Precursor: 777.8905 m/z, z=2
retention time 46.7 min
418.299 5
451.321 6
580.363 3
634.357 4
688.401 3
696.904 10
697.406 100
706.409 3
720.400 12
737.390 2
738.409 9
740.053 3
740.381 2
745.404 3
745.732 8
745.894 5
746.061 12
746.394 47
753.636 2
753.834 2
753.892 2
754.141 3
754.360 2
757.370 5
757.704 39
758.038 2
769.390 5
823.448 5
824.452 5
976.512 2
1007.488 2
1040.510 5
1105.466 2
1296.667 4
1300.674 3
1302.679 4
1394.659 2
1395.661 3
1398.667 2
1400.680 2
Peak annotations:
| m/z | ion |
|---|---|
| 451.321 | y1 +K[TMTpro] |
| 580.363 | y2 +E |
| 823.448 | y5 +GGE |
| 418.299 | b1 +[TMTpro]-I |
| 634.357 | b3-H3PO4 |
| 745.894 | precursor-CH4SO^2+ |
| 769.390 | precursor-NH3^2+ |
| 824.452 | y5 iso1 |
Candidate: [TMTpro]-IM[Oxidation]S[Phospho]GGEEK[TMTpro]
Probability: 90%
Next best: -
Precursor error: +0.4 ppm; Explained intensity: 11%; Cleavages seen: 4 of 7; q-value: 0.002; Protein: GTPase-activating protein, putative (PF3D7_1405100, Q8IM43); Taxon: Plasmodium falciparum; Observed mass: 1553.766 Da; Order taken from the database: M2-S3, G4-E6

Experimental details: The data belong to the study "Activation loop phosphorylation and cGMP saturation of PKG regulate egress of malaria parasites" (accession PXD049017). Derived from Plasmodium falciparum 3D7. Conditions of this sample: strain: 3D7; material: schizonts; treatment: compound 2 for 2 h then washout for 15 min; extract: phosphopeptides (SMOAC TiO2 and Fe-NTA), high pH reversed-phase fraction; tmt mix: PKG-GFP control, pkg T695A and pkg T695E lines (rapamycin treated), 3 biological x 2 technical replicates; fraction: 4. Digestion was done with trypsin. Run on Orbitrap Eclipse, fragmented with CID.